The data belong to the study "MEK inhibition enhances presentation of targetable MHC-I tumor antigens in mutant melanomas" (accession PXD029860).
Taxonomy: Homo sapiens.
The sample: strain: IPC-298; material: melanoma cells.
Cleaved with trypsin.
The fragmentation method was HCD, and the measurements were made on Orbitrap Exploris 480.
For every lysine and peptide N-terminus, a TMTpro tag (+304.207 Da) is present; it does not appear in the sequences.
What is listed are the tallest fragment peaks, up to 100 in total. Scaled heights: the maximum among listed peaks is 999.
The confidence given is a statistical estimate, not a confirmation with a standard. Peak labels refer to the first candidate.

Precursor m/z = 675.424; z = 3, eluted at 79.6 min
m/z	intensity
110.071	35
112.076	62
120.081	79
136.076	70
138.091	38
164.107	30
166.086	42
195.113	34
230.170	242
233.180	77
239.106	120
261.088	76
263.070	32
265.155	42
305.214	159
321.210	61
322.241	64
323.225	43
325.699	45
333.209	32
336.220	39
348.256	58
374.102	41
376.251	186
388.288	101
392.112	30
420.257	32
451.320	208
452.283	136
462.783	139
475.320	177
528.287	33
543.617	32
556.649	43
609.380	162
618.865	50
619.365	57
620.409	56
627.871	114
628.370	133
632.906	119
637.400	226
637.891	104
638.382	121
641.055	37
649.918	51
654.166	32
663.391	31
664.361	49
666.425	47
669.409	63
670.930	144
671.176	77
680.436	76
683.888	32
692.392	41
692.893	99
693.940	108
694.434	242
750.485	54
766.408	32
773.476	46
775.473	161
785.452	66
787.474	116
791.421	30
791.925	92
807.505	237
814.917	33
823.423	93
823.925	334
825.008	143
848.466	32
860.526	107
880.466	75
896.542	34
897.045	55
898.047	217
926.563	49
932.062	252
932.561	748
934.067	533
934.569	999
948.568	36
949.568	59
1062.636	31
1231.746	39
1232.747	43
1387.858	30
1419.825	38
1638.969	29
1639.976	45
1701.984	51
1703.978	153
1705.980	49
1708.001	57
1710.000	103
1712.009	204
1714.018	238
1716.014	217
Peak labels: 451.320 y1 | 637.400 y2 | 750.485 y3 | 807.505 y4 | 620.409 y5++ | 693.940 y6++ | 775.473 y7++ | 825.008 y8++ | 376.251 b1 | 475.320 b2 | 638.382 b3 | 785.452 b4 | 609.380 b5++ | 637.891 b6++ | 1387.858 b7 | 694.434 b7++ | 787.474 b8++ | 348.256 a1 | 120.081 immonium F | 136.076 immonium Y | 305.214 intact tag
Possible peptides:
1. AVYFKGLWK (prob. 0.99)
Modified residues: only the fixed ones; Formula: C81[13C]21H157N15[15N]6O20; Monoisotopic mass: 2023.2440 Da; Explained intensity: 25%; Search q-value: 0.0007; From protein: Glia-derived nexin (SERPINE2, P07093); Location: 186-194; Organism: Homo sapiens; Measured neutral mass: 2023.250 Da; Specificity: one end was not made by the enzyme; Order not shown by the fragments: none